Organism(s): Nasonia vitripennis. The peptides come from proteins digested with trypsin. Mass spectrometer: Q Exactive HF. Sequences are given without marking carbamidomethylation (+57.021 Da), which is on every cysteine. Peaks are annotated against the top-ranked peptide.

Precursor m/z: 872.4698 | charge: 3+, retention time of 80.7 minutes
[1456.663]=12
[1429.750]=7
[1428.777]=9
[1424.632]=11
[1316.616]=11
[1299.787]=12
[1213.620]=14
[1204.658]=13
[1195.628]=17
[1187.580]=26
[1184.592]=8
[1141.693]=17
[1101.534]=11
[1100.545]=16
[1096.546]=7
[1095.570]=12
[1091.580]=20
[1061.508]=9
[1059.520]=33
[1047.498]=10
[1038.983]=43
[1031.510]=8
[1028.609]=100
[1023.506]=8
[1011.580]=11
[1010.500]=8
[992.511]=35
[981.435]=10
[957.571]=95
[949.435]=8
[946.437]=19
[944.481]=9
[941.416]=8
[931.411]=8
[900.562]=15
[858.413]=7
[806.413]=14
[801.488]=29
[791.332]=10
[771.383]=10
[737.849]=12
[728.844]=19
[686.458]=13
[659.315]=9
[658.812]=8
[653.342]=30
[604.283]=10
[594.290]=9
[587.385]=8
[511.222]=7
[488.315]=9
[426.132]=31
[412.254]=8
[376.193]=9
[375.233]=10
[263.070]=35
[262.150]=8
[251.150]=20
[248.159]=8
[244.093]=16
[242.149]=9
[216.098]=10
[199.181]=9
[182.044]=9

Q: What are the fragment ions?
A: 262.150: y2+ +SR; 375.233: y3+ +L; 488.315: y4+ +L; 587.385: y5+ +V; 686.458: y6+ +V; 801.488: y7+ +D; 900.562: y8+ +V; 957.571: y9+ +G; 1028.609: y10+ +A; 1141.693: y11+ +I; 1299.787: y13+ +GT; 244.093: b2+ +NE; 604.283: b5+ +FGR; 946.437: b9+; 1059.520: b10+ +L; 1187.580: b11+ +Q; 594.290: b11++; 1316.616: b12+ +E; 658.812: b12++; 737.849: b14++ +GT; 858.413: b17++ +IAG; 1011.580: y10-NH3+; 1456.663: b14-H2O+; 728.844: b14-H2O++; 216.098: a2+; 242.149: int(LQ); 659.315: b12++ isotope

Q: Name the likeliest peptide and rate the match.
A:
#1 NEFGRPSSALQEGTIAGVDVVLLSR	90%

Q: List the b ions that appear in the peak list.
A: b2, b5, b9, b10, b11, b12, b14 and b17.

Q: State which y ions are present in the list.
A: y2, y3, y4, y5, y6, y7, y8, y9, y10, y11 and y13.

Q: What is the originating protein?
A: S-methyl-5'-thioadenosine phosphorylase (100114672, A0A7M7IPE6), residues 37 to 61.